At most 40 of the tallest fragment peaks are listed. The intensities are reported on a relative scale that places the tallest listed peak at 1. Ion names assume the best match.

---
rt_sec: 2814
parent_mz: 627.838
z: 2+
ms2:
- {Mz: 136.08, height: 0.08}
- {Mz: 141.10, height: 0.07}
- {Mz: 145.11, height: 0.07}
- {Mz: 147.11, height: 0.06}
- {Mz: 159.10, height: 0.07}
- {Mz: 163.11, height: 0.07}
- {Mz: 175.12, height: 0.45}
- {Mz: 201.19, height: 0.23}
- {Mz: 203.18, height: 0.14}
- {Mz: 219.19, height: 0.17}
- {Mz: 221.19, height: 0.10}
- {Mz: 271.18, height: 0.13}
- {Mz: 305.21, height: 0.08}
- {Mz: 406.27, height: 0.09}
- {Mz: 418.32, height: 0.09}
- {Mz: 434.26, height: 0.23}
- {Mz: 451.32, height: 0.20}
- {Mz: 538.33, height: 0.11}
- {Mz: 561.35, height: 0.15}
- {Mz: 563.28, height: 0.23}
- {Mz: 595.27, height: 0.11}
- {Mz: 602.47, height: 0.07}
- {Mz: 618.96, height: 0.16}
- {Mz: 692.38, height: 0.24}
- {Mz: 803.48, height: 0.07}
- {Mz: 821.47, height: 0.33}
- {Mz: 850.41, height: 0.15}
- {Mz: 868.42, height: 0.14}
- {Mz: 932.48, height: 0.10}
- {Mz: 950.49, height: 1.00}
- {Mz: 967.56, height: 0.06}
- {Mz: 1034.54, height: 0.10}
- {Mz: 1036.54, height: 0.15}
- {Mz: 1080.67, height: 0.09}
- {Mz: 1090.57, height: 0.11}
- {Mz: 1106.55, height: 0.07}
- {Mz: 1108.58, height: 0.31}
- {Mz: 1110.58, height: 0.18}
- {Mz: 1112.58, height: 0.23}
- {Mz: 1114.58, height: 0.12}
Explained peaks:
m/z 175.12: y1
m/z 561.35: y5
m/z 692.38: y6
m/z 821.47: y7
m/z 434.26: b1
m/z 563.28: b2
m/z 868.42: b5
m/z 967.56: b6
m/z 1080.67: b7
m/z 271.18: y2-NH3
m/z 803.48: y7-H2O
m/z 850.41: b5-H2O
m/z 406.27: a1
m/z 618.96: precursor-H2O^2+
Candidates, best first:
#1 [+304.2054]-EEMSSVLR (99%)
Modifications: an iTRAQ 8-plex tag on the N-terminus | Elemental formula: C45[13C]7H91N14[15N]O18S | Theoretical neutral mass: 1253.6592 Da | Share of listed intensity explained: 38% | Cleavages seen: 6 of 7 | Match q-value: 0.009 | Order taken from the database: none

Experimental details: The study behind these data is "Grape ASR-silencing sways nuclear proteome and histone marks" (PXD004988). In terms of species, the sample is from Vitis vinifera. The sample: strain: 41B embryogenic cell line; material: nuclei of embryogenic suspension cells; medium: half-strength MS medium with glycerol, maltose and naphthoxyacetic acid; extract: NaCl fraction (nucleosolic proteins); itraq mix: wild type (4 channels) and VvMSA-RNAi (4 channels). The peptides result from digestion with trypsin. The peptides were measured on LTQ Orbitrap Velos. The fragment scans are low resolution (about ±0.5 m/z).